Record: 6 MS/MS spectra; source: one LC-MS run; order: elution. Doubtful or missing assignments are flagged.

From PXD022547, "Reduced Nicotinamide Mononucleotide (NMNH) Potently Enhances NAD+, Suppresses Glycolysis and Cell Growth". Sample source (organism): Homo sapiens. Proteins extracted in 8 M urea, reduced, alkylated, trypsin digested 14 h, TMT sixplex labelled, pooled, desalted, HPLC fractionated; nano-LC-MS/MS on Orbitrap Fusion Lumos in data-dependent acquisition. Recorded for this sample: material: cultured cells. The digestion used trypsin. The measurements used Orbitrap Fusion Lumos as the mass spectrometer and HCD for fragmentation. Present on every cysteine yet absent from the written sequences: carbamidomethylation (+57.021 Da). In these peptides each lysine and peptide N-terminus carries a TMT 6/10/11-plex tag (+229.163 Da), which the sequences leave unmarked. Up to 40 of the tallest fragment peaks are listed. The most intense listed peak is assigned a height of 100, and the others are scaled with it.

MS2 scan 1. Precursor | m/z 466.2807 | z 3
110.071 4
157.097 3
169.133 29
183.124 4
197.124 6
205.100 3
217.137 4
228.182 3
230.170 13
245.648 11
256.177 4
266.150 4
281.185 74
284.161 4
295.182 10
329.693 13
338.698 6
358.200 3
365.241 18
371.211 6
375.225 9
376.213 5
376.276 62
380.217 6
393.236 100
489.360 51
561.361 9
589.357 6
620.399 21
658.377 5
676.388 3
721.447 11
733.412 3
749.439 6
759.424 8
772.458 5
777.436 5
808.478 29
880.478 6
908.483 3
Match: no peptide assigned

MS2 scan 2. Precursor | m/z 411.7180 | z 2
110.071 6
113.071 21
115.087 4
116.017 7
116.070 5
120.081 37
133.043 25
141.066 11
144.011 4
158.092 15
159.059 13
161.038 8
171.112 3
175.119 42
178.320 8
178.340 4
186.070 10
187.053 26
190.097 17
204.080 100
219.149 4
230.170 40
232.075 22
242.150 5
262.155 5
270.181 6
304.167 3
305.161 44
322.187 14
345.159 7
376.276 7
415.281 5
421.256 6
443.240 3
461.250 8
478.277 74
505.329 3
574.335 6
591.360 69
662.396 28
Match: no confident match

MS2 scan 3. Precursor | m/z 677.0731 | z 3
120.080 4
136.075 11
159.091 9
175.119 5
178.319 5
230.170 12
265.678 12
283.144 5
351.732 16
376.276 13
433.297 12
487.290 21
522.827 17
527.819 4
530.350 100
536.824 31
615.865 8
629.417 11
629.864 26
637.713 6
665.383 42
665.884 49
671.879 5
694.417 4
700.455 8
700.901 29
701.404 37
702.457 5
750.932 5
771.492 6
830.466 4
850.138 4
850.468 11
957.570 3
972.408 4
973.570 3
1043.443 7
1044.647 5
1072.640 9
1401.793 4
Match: none found

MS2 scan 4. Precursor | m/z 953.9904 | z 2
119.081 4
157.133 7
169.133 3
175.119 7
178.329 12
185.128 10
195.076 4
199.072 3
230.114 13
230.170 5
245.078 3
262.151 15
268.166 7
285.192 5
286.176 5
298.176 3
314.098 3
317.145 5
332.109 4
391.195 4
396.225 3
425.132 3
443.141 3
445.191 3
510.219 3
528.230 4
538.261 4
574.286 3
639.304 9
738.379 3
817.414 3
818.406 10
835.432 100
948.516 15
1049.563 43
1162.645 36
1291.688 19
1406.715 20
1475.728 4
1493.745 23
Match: no peptide assigned

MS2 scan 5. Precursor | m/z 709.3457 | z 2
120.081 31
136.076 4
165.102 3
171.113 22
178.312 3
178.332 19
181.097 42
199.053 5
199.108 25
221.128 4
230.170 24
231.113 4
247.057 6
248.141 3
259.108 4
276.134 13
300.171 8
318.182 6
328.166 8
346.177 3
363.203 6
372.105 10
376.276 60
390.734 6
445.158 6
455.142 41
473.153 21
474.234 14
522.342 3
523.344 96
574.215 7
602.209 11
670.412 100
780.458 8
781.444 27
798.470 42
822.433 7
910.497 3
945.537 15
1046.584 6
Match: not identified

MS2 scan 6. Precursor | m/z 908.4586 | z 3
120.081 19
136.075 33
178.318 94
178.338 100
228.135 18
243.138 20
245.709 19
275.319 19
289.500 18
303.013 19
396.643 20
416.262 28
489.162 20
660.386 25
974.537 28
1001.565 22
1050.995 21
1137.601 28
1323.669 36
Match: no reliable match